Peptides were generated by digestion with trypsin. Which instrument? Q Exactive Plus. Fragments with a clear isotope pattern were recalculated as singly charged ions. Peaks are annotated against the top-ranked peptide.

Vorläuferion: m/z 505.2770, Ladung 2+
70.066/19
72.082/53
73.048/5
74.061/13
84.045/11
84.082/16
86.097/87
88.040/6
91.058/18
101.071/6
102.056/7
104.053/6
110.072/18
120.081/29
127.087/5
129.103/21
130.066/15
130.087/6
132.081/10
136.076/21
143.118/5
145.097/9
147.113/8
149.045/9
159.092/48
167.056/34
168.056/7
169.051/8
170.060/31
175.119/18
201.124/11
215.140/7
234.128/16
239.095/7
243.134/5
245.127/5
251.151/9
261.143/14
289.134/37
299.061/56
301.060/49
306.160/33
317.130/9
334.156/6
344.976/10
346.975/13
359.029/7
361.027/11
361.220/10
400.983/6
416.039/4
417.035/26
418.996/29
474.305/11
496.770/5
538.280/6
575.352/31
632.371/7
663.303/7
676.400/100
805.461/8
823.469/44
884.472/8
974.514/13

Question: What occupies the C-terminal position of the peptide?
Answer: Arginine, R.

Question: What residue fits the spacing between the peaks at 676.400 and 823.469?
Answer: Spacing 147.069 -> phenylalanine (F), residue mass 147.068.

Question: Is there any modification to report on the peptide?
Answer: None.

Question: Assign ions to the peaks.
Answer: y1 +R 175.119, y3 +VS 361.220, y4 +L 474.305, y5 +T 575.352, y6 +T 676.400, y7 +F 823.469, b2 +WF 334.156, y2-NH3 245.127, y7-H2O 805.461, a2 306.160, internal TL 215.140, imm(V) 72.082, imm(T) 74.061, imm(L/I) 86.097, imm(F) 120.081, imm(W) 159.092

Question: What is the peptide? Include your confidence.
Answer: {"WFTTLVSR": 0.99}

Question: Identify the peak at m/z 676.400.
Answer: Assignment for m/z 676.400: y6, i.e. the last 6 residues (TTLVSR), charge 1+.